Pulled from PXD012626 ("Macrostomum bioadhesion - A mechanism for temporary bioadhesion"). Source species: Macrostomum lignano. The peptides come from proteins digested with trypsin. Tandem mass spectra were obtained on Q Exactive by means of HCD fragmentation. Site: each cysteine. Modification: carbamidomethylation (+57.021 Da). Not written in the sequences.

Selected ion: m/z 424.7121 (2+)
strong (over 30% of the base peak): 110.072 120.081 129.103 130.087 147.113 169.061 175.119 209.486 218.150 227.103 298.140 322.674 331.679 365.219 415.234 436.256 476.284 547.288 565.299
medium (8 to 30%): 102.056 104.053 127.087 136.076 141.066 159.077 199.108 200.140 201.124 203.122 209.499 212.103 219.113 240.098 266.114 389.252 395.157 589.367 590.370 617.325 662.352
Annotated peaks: a1 at 102.06 | imm(F) at 120.08 | y1-H2O at 129.10 | y1-NH3 at 130.09 | y1 at 147.11 | a2 at 159.08 | b2-H2O at 169.06 | internal PE-CO at 199.11 | y2-H2O at 200.14 | y2-NH3 at 201.12 | y2 at 218.15 | internal AF at 219.11 | internal PE at 227.10 | b3-H2O at 266.11 | internal PEA at 298.14 | y6-H2O^2+ at 322.67 | y6^2+ at 331.68 | y3 at 365.22 | b4-H2O at 395.16 | y4 at 436.26 | y5-H2O at 547.29 | y5 at 565.30 | y6 at 662.35
Sequences that fit:
1. EGPEAFAK (prob. 99%)
Modified residues: none
Elemental formula: C38H57N9O13
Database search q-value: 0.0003
Neutral mass: 847.410 Da
Residues whose order the peaks leave open: E1-G2